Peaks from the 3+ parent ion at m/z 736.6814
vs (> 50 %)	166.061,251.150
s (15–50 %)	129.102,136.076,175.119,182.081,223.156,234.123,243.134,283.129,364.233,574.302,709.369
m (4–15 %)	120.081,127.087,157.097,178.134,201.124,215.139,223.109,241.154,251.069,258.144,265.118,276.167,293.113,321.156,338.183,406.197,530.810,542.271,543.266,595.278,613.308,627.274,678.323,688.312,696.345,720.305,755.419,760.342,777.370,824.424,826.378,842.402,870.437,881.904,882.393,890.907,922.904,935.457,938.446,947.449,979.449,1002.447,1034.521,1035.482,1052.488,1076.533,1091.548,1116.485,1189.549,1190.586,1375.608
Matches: {"IHIEYLGEHNNQM(+15.99)AGFYR": "99%"}
PTMs: oxidation on M13
Theoretical neutral mass: 2207.0218 Da
Precursor error: +0.2 ppm
Share of listed intensity explained: 54%
Species: Salpingoeca rosetta
Observed mass: 2207.022 Da
Marked peaks:
ion	m/z
b(2)	251.150
immonium Y	136.076
a(2)	223.156
y(1)	175.119
b(3)	364.233
internal-IE	243.134
y(9)-CH4SO	1052.488
y(8)-CH4SO	938.446
y(5)	613.308
y(6)-CH4SO	696.345
b(10)-NH3 2+	595.278
y(16)-CH4SO 2+	947.449
y(4)	542.271
internal-IEY	406.197
internal-EY-CO	265.118
y(10) 2+	627.274
y(12)-CH4SO	1375.608
immonium F	120.081
b(10)-NH3	1189.549
y(15)-CH4SO 2+	890.907
y(9)	1116.485
y(16) 2+	979.449
y(6)	760.342
y(12)-CH4SO 2+	688.312
y(12) 2+	720.305
internal-IE-CO	215.139
y(15) 2+	922.904
internal-EY	293.113
y(8)	1002.447
y(2)	338.183
y(2)-NH3	321.156

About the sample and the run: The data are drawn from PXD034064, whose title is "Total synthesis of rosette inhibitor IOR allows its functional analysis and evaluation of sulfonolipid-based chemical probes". The study examines the function and protein binding partners of the bacterial sulfonolipid IOR-1A, an inhibitor of rosette formation in the choanoflagellate Salpingoeca rosetta. Synthetic photoaffinity IOR probes were applied to live cells or lysates of S. rosetta and of the bacteria Algoriphagus machipongonensis and Echinicola pacifica. After UV crosslinking, probe-bound proteins were enriched and identified by chemical proteomics. Digested with trypsin.